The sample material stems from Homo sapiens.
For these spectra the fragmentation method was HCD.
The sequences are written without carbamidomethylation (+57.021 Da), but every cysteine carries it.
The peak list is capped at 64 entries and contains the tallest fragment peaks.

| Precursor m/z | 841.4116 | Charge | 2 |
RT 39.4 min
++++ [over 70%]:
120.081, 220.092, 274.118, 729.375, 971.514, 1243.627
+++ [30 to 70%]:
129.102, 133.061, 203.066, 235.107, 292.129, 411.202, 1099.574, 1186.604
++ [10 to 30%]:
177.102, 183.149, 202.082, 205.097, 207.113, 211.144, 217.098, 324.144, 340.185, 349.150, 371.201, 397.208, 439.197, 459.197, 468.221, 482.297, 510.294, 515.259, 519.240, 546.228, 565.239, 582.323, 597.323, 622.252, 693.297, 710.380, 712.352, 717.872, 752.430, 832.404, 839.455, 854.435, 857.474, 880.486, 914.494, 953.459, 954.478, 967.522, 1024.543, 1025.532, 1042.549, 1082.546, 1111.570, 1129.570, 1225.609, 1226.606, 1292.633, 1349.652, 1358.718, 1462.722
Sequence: FSGFGSGAGGKPLEGLSN, probability 99%
Modifications: none
Monoisotopic mass: 1680.8107 Da
Explained intensity: 80%
Bonds covered: 15 of 17
Protein match: Nuclear pore complex protein Nup50 (NUP50, Q9UKX7)
Protein positions: 73-90
Observed mass: 1680.809 Da
Order taken from the database: F1-S2, P12-L13
Marked peaks:
y(1)	133.061
y(2)	220.092
y(5)	519.240
y(7)	729.375
y(8)	857.474
y(9)	914.494
y(10)	971.514
y(11)	1042.549
y(12)	1099.574
y(13)	1186.604
y(14)	1243.627
b(2)	235.107
b(3)	292.129
b(4)	439.197
b(14)	1292.633
b(15)	1349.652
b(16)	1462.722
y(2)-H2O	202.082
y(2)-NH3	203.066
y(7)-NH3	712.352
y(8)-H2O	839.455
y(11)-H2O	1024.543
y(11)-NH3	1025.532
y(12)-NH3	1082.546
y(14)-H2O	1225.609
y(14)-NH3	1226.606
b(2)-H2O	217.098
b(3)-H2O	274.118
b(6)-H2O	565.239
b(8)-H2O	693.297
b(11)-H2O^2	468.221
a(2)	207.113
a(4)	411.202
precursor-H2O^2	832.404
int(GF-CO)	177.102
int(PL-CO)	183.149
int(GF)	205.097
int(PL)	211.144
int(PLE)	340.185
int(SGFG)	349.150
int(PLEG)	397.208
int(PLEGL)	510.294
int(PLEGLS)	597.323
immonium F	120.081